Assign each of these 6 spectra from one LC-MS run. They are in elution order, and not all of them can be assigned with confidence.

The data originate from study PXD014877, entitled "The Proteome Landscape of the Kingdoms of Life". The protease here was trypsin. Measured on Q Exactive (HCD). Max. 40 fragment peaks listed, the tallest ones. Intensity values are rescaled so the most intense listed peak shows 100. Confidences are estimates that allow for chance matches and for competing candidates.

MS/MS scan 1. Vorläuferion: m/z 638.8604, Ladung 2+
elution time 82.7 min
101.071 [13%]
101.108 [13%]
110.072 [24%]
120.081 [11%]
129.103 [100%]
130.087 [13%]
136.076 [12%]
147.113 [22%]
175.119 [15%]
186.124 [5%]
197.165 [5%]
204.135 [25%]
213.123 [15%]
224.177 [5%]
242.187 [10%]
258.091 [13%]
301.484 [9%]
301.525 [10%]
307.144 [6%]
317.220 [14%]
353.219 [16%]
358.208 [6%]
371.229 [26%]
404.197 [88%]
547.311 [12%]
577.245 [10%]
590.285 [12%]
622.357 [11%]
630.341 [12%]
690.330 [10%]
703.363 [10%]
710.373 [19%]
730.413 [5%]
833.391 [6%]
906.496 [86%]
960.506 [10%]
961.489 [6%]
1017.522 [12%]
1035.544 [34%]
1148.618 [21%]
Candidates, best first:
1. KLEPVYTELGK (confidence 99%)
Share of listed intensity explained: 66%
Cleavages seen: 8 of 10
Stretches of unproven order: P4-V5, T7-E8
Explained peaks:
y1-H2O: 129.103
y8: 906.496
y9: 1035.544
b3: 371.229
y2: 204.135
y1: 147.113
y10: 1148.618
y6: 710.373
b3-H2O: 353.219
y3: 317.220
y1-NH3: 130.087
a1: 101.108
y5: 547.311
internal PVYTE: 590.285
p-NH3^2: 630.341
y9-H2O: 1017.522
imm(Y): 136.076
b8: 960.506
b2: 242.187
internal PVYTEL: 703.363
y2-H2O: 186.124
b2-H2O: 224.177
b6: 730.413

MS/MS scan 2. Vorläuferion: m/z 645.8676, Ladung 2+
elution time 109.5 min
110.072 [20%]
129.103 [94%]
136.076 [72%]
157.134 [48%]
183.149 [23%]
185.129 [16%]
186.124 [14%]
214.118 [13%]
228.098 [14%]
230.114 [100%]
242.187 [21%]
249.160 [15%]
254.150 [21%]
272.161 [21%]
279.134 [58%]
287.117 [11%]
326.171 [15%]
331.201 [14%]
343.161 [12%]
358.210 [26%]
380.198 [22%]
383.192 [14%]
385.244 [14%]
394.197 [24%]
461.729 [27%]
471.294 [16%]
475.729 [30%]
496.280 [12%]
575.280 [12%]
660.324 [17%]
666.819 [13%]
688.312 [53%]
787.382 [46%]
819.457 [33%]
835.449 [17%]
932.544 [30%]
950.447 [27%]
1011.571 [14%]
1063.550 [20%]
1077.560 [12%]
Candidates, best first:
1. STGILGVSQITSK (confidence 60%)
Explained peaks:
y1-H2O: 129.103
y8: 819.457
y9: 932.544
b3-H2O: 228.098

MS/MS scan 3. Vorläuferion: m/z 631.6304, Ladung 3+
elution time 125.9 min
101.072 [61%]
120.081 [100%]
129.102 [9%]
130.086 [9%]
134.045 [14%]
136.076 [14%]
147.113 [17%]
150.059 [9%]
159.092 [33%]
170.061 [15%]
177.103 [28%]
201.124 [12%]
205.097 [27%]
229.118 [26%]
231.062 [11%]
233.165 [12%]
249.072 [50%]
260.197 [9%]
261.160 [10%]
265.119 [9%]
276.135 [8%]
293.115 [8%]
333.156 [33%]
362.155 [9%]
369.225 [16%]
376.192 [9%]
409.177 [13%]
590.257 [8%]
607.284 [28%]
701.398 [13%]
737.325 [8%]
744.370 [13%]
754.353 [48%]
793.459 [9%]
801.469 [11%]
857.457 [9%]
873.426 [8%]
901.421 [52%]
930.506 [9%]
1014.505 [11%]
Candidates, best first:
1. WC[+57.0215]NTC[+57.0215]QIHFTGDLIK (confidence 90%)
Share of listed intensity explained: 32%
Cleavages seen: 4 of 14
Stretches of unproven order: W1-I7, F9-L13
Explained peaks:
imm(F): 120.081
imm(Q): 101.072
imm(W): 159.092
y1: 147.113
y8: 930.506
y1-NH3: 130.086
y2: 260.197
y7: 793.459
y1-H2O: 129.102

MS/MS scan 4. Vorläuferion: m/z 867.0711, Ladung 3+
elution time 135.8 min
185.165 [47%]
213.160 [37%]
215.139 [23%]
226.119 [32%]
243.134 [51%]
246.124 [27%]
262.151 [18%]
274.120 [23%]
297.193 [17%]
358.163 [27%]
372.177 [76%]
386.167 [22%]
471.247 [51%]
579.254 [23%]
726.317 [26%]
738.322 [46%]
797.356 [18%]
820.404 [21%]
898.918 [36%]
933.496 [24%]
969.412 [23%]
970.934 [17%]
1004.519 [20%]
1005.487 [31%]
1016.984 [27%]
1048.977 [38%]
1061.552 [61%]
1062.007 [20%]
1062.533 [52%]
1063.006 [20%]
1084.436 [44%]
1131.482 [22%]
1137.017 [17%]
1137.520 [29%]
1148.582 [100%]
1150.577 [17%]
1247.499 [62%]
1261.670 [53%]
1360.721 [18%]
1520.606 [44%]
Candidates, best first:
1. SGSTAVGVM[+15.9949]ISPEHVYFINC[+57.0215]GDSR (confidence 60%)
Explained peaks:
y18^2: 1048.977
y18-CH4SO^2: 1016.984
b5-H2O: 386.167
y9: 1131.482
y2: 262.151
y13^2: 797.356
y16^2: 970.934

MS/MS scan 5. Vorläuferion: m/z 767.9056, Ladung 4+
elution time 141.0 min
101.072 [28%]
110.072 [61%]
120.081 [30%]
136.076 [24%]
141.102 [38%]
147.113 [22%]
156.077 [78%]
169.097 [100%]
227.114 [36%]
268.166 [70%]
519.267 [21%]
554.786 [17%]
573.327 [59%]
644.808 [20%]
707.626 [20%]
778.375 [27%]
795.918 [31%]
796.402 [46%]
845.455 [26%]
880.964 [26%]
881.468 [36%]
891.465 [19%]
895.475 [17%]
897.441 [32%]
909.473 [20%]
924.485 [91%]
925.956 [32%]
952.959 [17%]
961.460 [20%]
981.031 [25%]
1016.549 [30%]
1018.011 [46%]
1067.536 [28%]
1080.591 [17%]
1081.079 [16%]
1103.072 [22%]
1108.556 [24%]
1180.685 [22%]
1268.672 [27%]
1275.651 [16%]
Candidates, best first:
1. LEHDLSTIQALSAVHRPDAEGAAIPSLEK (confidence 90%)
Share of listed intensity explained: 43%
Cleavages seen: 9 of 28
Stretches of unproven order: L1-I8, H15-I24, P25-E28
Explained peaks:
y18^2: 924.485
imm(H): 110.072
y5: 573.327
y17^2 iso1: 881.468
y15^2: 795.918
y20^2: 1016.549
imm(Q): 101.072
b7-H2O: 778.375
y16^2: 845.455
y17^2: 880.964
y19^2: 981.031
b10: 1108.556
y1: 147.113
b9^2: 519.267
b8: 909.473
b8-H2O: 891.465
b10^2: 554.786
y21^2: 1080.591

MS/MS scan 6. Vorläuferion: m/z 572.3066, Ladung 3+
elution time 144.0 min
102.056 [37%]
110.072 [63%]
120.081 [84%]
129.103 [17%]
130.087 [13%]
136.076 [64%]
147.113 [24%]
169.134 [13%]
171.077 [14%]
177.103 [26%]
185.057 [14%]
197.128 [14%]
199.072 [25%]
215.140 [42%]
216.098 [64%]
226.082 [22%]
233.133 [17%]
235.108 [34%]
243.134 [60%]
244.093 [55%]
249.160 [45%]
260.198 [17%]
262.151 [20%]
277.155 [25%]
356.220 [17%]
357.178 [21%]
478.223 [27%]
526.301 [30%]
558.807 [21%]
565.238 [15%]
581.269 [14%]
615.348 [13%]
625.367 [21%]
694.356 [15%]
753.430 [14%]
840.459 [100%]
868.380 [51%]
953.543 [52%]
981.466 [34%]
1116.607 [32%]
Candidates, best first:
1. NELELYISQVHELK (confidence 99%)
Share of listed intensity explained: 68%
Cleavages seen: 11 of 13
Stretches of unproven order: N1-E2, H11-E12
Explained peaks:
y7: 840.459
a2: 216.098
imm(Y): 136.076
imm(H): 110.072
internal EL: 243.134
b2: 244.093
y8: 953.543
internal LY-CO: 249.160
internal EL-CO: 215.140
imm(E): 102.056
y9: 1116.607
y4: 526.301
internal LY: 277.155
y1: 147.113
b2-H2O: 226.082
y9^2: 558.807
y5: 625.367
b3: 357.178
y1-H2O: 129.103
y2: 260.198
internal LEL: 356.220
y6: 753.430
y10^2: 615.348
y1-NH3: 130.087